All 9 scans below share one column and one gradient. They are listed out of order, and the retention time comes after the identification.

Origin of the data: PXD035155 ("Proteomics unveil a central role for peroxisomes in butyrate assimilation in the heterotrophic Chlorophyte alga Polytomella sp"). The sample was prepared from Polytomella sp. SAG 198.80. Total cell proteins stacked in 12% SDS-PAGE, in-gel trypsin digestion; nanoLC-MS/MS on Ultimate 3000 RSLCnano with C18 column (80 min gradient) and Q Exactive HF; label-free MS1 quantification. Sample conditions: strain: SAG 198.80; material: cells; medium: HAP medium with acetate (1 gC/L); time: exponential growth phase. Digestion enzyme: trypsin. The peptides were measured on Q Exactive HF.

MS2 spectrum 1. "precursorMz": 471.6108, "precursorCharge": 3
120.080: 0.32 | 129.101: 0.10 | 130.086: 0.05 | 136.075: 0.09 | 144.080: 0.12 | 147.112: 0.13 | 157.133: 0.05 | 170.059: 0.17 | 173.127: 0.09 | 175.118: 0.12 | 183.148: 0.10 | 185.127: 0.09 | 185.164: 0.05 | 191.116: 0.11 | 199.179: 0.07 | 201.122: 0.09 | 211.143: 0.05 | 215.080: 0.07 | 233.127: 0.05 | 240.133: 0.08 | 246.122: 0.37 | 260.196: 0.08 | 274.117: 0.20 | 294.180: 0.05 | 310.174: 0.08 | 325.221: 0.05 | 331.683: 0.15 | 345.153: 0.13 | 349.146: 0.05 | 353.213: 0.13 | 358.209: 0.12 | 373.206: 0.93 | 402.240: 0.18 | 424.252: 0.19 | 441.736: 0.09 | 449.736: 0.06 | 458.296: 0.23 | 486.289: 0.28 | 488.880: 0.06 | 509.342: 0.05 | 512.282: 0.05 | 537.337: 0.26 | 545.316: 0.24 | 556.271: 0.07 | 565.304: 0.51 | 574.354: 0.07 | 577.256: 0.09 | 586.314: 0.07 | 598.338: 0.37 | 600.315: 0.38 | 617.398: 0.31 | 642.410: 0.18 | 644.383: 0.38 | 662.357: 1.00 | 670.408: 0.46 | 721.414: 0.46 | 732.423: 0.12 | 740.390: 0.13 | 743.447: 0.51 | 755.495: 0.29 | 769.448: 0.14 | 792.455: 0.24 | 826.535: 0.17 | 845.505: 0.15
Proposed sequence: LPAALALTPYVQR (confidence 0.99)
Peaks accounted for: 136.075 [imm(Y)]; 175.118 [y1]; 183.148 [a2]; 211.143 [b2]; 240.133 [internal-PAA]; 325.221 [a4]; 331.683 [y5^2+]; 353.213 [b4]; 402.240 [y3]; 424.252 [internal-PAALA]; 509.342 [a6]; 537.337 [b6]; 565.304 [y4]; 662.357 [y5]
RT: 39.4 min

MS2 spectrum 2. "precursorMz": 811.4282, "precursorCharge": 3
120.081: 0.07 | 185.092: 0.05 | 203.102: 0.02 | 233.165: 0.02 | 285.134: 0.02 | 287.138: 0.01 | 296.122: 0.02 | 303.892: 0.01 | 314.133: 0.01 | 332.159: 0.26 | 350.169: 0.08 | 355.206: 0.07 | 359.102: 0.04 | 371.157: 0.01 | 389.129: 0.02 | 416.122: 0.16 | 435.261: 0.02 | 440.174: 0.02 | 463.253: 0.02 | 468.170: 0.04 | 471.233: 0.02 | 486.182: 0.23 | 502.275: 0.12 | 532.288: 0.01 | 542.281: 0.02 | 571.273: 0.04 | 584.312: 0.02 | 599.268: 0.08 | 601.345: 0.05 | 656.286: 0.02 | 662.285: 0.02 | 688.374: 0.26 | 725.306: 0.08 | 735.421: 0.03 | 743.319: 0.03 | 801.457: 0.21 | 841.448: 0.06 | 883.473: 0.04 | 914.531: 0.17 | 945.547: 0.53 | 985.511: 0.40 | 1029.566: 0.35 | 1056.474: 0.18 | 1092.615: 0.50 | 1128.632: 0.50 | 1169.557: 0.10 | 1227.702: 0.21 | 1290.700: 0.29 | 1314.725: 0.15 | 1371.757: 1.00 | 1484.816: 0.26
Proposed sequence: TTFLPSEGDIGSVVDLLSVFHAK (confidence 0.99)
Peaks accounted for: 120.081 [imm(F)]; 185.092 [b2-18]; 203.102 [b2]; 285.134 [internal-FH]; 296.122 [internal-PSE-18]; 314.133 [internal-PSE]; 332.159 [b3-18]; 350.169 [b3]; 355.206 [y3]; 371.157 [internal-PSEG]; 389.129 [internal-SEGD]; 435.261 [a4]; 463.253 [b4]; 471.233 [internal-SVFH]; 486.182 [internal-PSEGD]; 502.275 [y4]; 584.312 [y5-17]; 599.268 [internal-PSEGDI]; 601.345 [y5]; 688.374 [y6]; 801.457 [y7]; 985.511 [y19^2+]; 1029.566 [y9]; 1128.632 [y10]; 1227.702 [y11]; 1314.725 [y12]; 1371.757 [y13]
RT: 64.5 min

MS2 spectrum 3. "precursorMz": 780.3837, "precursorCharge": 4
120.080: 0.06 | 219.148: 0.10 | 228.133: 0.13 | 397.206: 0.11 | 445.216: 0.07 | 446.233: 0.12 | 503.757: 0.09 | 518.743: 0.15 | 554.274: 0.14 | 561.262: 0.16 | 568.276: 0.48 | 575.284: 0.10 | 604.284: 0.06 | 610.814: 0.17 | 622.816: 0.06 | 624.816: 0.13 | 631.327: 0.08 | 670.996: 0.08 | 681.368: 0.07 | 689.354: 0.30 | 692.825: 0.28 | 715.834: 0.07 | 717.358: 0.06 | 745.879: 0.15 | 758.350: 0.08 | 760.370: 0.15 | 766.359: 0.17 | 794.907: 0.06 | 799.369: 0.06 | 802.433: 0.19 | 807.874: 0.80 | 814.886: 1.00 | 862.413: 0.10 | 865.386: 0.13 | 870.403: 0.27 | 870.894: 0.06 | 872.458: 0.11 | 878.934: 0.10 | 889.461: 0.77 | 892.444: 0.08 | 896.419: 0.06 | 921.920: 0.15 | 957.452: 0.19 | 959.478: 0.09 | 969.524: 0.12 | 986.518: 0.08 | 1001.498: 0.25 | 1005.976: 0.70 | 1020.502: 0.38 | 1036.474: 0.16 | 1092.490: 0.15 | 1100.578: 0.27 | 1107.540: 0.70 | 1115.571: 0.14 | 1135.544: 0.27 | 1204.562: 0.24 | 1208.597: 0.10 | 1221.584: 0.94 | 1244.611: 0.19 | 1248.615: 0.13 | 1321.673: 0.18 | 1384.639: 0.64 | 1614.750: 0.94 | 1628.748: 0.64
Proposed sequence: VFEGVHLSHEIIEPFYNSMSIKDEAAR (confidence 0.99)
Peaks accounted for: 120.080 [imm(F)]; 219.148 [a2]; 446.233 [y4]; 503.757 [b9^2+]; 554.274 [y10^2+]; 561.262 [y5]; 568.276 [b10^2+]; 624.816 [b11^2+]; 681.368 [b12^2+]; 689.354 [y6]; 692.825 [y12^2+]; 745.879 [b13^2+]; 766.359 [y13^2+]; 802.433 [y7]; 814.886 [y14^2+]; 870.403 [y15-18^2+]; 870.894 [y15-17^2+]; 889.461 [y8]; 1020.502 [y9]; 1107.540 [y10]; 1135.544 [b10]; 1204.562 [y11-17]; 1221.584 [y11]; 1248.615 [b11]; 1384.639 [y12]; 1628.748 [y14]
RT: 41.6 min

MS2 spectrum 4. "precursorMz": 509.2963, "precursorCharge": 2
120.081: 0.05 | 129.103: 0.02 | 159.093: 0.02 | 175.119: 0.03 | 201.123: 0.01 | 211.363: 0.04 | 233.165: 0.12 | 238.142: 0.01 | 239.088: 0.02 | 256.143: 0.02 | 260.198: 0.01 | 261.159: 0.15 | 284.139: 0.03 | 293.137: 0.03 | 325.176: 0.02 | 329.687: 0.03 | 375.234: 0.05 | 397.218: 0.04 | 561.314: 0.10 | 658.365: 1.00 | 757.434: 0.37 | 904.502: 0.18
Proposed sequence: IFVPWLSR (confidence 0.99)
Peaks accounted for: 120.081 [imm(F)]; 159.093 [imm(W)]; 175.119 [y1]; 201.123 [internal-LS]; 233.165 [a2]; 256.143 [internal-PW-28]; 261.159 [b2]; 284.139 [internal-PW]; 329.687 [y5^2+]; 375.234 [y3]; 561.314 [y4]; 658.365 [y5]; 757.434 [y6]; 904.502 [y7]
RT: 48.3 min

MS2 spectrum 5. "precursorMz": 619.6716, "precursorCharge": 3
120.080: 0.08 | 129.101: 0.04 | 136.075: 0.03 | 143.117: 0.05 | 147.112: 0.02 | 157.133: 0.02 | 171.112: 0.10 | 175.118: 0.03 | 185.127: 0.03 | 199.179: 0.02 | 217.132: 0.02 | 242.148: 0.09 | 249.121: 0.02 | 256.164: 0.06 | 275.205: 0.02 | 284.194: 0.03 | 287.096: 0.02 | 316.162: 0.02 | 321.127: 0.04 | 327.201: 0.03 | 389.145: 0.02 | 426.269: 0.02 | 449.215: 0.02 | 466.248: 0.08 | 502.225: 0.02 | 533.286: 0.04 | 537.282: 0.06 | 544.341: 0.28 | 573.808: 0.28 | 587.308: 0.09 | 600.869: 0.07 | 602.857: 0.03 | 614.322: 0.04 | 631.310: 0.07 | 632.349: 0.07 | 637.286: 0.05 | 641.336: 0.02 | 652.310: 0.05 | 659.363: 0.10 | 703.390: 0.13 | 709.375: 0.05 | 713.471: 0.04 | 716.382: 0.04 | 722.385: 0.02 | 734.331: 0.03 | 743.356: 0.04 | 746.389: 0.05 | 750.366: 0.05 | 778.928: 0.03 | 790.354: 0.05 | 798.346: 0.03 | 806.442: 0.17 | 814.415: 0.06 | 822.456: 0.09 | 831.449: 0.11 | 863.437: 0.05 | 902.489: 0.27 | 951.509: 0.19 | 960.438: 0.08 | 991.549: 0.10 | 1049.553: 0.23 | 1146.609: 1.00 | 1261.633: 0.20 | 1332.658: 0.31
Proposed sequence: VAALAVADPFAQAVEEKK (confidence 0.99)
Peaks accounted for: 120.080 [imm(F)]; 129.101 [y1-18]; 143.117 [a2]; 147.112 [y1]; 157.133 [internal-AL-28]; 171.112 [b2]; 185.127 [internal-AL]; 242.148 [b3]; 256.164 [internal-AAL]; 275.205 [y2]; 284.194 [internal-LAV]; 316.162 [internal-PFA]; 327.201 [internal-AALA]; 426.269 [b5]; 533.286 [y4]; 573.808 [y10^2+]; 614.322 [internal-PFAQAV]; 632.349 [y5]; 703.390 [y6]; 814.415 [y7-17]; 831.449 [y7]; 902.489 [y8]; 1049.553 [y9]; 1146.609 [y10]; 1261.633 [y11]; 1332.658 [y12]
RT: 36.9 min

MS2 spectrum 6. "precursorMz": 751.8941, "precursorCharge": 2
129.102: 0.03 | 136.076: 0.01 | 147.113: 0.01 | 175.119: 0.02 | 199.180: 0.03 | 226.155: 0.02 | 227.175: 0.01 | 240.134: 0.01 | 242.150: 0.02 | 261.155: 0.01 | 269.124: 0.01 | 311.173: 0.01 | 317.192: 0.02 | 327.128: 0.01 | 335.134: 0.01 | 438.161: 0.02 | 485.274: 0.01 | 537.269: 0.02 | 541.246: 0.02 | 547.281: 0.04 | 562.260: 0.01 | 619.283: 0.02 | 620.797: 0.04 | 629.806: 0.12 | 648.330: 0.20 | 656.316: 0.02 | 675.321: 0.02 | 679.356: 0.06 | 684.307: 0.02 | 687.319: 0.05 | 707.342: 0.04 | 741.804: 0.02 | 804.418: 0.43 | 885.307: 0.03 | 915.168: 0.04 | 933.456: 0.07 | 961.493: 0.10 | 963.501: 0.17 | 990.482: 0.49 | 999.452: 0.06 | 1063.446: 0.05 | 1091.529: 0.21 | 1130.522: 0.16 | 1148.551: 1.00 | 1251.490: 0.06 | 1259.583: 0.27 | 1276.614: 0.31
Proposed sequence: ILQGTGEGVTTEAAR (confidence 0.99)
Peaks accounted for: 175.119 [y1]; 199.180 [a2]; 227.175 [b2]; 242.150 [internal-LQ]; 317.192 [y3]; 537.269 [y11-18^2+]; 547.281 [y5]; 629.806 [y13-18^2+]; 648.330 [y6]; 804.418 [y8]; 933.456 [y9]; 990.482 [y10]; 1091.529 [y11]; 1148.551 [y12]; 1259.583 [y13-17]; 1276.614 [y13]
RT: 13.3 min

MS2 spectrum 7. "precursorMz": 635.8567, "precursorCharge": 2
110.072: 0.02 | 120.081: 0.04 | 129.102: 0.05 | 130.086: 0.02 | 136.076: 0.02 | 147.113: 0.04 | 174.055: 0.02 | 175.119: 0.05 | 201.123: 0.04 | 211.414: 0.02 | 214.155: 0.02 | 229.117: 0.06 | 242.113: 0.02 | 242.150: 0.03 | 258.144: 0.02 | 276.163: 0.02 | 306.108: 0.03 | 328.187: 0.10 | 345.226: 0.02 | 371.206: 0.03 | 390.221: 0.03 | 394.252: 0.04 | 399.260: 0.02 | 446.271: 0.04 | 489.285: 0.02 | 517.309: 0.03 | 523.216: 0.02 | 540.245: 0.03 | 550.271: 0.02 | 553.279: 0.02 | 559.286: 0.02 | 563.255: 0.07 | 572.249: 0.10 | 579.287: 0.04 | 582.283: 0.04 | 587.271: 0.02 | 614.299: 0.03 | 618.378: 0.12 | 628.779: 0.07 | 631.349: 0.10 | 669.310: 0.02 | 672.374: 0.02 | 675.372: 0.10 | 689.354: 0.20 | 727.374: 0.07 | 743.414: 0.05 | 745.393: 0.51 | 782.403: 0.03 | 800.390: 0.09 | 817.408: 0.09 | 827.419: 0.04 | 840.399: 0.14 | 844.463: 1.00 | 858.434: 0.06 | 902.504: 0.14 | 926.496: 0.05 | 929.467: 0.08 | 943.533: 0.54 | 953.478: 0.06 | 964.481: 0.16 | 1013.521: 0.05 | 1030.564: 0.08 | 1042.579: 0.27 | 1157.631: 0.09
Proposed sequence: LDVVVNNAGITR (confidence 0.99)
Peaks accounted for: 175.119 [y1]; 201.123 [a2]; 229.117 [b2]; 242.150 [internal-AGI]; 276.163 [y2]; 328.187 [b3]; 446.271 [y4]; 517.309 [y5]; 631.349 [y6]; 745.393 [y7]; 844.463 [y8]; 926.496 [y9-17]; 943.533 [y9]; 1157.631 [y11]
RT: 21.4 min

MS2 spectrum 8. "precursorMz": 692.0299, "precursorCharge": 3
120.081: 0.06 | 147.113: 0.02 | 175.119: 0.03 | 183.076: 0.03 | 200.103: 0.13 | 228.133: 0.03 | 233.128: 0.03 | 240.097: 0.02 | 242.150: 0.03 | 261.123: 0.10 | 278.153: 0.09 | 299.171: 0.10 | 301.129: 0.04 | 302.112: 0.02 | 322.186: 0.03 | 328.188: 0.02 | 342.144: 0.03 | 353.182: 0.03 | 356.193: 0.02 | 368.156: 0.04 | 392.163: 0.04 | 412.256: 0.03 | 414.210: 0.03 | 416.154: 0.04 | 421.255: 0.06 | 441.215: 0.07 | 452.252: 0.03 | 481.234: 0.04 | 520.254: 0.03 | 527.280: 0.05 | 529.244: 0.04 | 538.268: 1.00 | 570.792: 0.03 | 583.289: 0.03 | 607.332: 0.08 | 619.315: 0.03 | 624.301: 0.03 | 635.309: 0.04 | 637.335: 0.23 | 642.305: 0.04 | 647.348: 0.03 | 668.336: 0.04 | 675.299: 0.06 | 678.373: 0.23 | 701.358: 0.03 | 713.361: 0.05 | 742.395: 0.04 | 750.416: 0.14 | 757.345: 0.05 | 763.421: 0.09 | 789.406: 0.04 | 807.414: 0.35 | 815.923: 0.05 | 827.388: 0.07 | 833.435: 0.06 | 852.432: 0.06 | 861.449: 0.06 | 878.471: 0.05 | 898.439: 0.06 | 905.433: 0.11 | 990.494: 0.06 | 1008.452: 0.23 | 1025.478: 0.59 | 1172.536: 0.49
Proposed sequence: AQVLDWNLQQQLVPYMK (confidence 0.99)
Peaks accounted for: 147.113 [y1]; 183.076 [b2-17]; 200.103 [b2]; 261.123 [y2-17]; 278.153 [y2]; 299.171 [b3]; 328.188 [internal-VLD]; 356.193 [internal-NLQ]; 392.163 [internal-PYM]; 412.256 [b4]; 414.210 [internal-WNL]; 416.154 [internal-DWN]; 441.215 [y3]; 520.254 [y4-18]; 527.280 [b5]; 538.268 [y4]; 637.335 [y5]; 713.361 [b6]; 750.416 [y6]; 861.449 [y7-17]; 878.471 [y7]
RT: 53.1 min

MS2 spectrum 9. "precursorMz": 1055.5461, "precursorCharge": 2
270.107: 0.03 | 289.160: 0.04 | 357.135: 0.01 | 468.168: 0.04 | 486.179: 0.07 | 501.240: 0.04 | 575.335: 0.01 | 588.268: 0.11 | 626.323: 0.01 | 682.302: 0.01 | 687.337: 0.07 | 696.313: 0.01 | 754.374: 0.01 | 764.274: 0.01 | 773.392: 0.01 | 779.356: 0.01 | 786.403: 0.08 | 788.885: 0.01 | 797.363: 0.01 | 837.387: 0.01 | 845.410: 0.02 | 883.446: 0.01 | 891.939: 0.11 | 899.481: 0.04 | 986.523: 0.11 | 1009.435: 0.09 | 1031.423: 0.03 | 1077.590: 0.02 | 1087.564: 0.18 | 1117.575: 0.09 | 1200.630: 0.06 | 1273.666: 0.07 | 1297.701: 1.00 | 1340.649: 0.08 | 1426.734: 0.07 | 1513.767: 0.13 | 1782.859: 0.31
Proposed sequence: LTIPGDSEPITSLVVSPDNR (confidence 0.99)
Peaks accounted for: 270.107 [internal-PGD]; 289.160 [y2]; 357.135 [internal-PGDS]; 486.179 [internal-PGDSE]; 501.240 [y4]; 588.268 [y5]; 687.337 [y6]; 786.403 [y7]; 891.939 [y17^2+]; 899.481 [y8]; 986.523 [y9]; 1087.564 [y10]; 1297.701 [y12]; 1426.734 [y13]; 1513.767 [y14]; 1782.859 [y17]
RT: 44.4 min